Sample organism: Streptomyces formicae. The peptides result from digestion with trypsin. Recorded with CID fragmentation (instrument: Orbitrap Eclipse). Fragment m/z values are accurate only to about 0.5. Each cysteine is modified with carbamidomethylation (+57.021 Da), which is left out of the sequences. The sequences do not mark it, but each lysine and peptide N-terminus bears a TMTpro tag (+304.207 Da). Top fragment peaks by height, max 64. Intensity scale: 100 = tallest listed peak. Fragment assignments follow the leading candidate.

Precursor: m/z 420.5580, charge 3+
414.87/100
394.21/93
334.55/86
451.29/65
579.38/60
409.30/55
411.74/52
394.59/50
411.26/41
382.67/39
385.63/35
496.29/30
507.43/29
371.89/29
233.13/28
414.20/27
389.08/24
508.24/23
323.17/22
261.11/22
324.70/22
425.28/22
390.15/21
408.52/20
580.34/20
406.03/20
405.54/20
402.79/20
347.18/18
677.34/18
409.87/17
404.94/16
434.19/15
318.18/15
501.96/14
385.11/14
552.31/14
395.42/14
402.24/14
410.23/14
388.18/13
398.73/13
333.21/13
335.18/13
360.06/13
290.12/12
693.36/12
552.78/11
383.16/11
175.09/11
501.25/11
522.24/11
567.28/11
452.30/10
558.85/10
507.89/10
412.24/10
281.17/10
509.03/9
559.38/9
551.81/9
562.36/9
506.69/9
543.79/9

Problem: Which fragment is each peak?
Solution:
414.87: precursor-H2O+++
579.38: b3
409.30: b6-H2O++
382.67: b5++
496.29: y4
425.28: y3
580.34: b3 13C
347.18: b4++
693.36: b4
175.09: y1
522.24: b2
567.28: y5

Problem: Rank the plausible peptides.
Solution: GCGNAAHLR
ID confidence: 99%
Other candidates: none close